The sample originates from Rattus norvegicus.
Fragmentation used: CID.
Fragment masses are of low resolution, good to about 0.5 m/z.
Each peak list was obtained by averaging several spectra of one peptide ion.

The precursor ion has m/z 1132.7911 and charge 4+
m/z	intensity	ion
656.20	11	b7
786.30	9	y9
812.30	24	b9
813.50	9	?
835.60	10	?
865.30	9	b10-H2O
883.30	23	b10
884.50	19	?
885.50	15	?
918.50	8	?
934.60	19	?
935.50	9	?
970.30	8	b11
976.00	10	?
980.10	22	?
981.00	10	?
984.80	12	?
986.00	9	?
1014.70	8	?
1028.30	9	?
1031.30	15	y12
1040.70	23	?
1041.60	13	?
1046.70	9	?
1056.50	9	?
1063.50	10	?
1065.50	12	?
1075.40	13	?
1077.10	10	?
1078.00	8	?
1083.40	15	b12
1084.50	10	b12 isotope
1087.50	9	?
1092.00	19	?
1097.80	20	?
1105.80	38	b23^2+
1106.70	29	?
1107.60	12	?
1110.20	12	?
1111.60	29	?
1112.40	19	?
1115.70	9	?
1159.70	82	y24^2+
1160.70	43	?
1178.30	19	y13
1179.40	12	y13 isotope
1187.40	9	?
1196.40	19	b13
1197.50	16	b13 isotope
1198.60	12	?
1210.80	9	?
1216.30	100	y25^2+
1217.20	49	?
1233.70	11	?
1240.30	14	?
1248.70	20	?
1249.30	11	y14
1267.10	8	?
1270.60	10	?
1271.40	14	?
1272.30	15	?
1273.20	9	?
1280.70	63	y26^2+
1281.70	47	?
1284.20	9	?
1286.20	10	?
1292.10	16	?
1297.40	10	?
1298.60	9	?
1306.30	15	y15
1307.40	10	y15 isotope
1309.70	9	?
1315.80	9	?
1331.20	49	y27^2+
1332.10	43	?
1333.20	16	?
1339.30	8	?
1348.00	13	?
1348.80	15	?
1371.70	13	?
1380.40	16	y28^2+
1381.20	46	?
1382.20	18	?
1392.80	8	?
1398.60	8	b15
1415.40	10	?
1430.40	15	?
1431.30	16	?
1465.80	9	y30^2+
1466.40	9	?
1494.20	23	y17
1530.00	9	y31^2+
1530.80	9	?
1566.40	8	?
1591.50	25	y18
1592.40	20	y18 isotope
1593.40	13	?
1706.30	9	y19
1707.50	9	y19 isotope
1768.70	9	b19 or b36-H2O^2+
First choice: TALLDAAGVASLLTTAEAVVTEIPKEEKDPGMGAM(+15.99)GGMGGGM(+15.99)GGGMF
Confidence in the match: 30%
Next best: TALLDAAGVASLLTTAEAVVTEIPKEEKDPGM(+15.99)GAMGGMGGGM(+15.99)GGGMF (prob. 15%); TALLDAAGVASLLTTAEAVVTEIPKEEKDPGMGAM(+15.99)GGMGGGMGGGM(+15.99)F (prob. 15%); TALLDAAGVASLLTTAEAVVTEIPKEEKDPGM(+15.99)GAMGGMGGGMGGGM(+15.99)F (prob. 10%); something else (prob. 30%)
Localization is not certain.